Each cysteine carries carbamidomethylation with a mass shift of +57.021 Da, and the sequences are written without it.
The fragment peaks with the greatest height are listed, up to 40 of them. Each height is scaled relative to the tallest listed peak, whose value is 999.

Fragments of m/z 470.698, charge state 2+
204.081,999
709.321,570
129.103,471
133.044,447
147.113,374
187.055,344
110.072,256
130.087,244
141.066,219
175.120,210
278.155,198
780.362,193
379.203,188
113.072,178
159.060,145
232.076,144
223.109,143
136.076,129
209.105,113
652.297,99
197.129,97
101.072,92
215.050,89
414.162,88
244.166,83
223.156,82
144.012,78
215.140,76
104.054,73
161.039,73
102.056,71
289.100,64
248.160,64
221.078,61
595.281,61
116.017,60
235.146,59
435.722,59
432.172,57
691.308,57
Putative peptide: CAGGSETMK
Conf.: high
Mods: only the fixed ones; Explained intensity: 60%; Backbone bonds with an ion: 7 of 8; Source protein: All-trans-retinol dehydrogenase [NAD(+)] ADH4 (ADH4, P08319); Location: 274-282; Organism: Homo sapiens
Fragment matches:
204.081,999 a2
709.321,570 y7
129.103,471 y1-H2O
133.044,447 a1
147.113,374 y1
187.055,344 unknown
110.072,256 unknown
130.087,244 y1-NH3
141.066,219 unknown
175.120,210 unknown
278.155,198 y2
780.362,193 y8
379.203,188 y3
113.072,178 unknown
159.060,145 unknown
232.076,144 b2
223.109,143 unknown
136.076,129 unknown
209.105,113 unknown
652.297,99 y6
197.129,97 unknown
101.072,92 unknown
215.050,89 unknown
414.162,88 unknown
244.166,83 unknown
223.156,82 unknown
144.012,78 unknown
215.140,76 unknown
104.054,73 Imm-M
161.039,73 unknown
102.056,71 Imm-E
289.100,64 b3
248.160,64 unknown
221.078,61 unknown
595.281,61 y5
116.017,60 unknown
235.146,59 unknown
435.722,59 unknown
432.172,57 unknown
691.308,57 y7-H2O

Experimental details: The analysed material came from Homo sapiens. The technique used to fragment the peptides was HCD.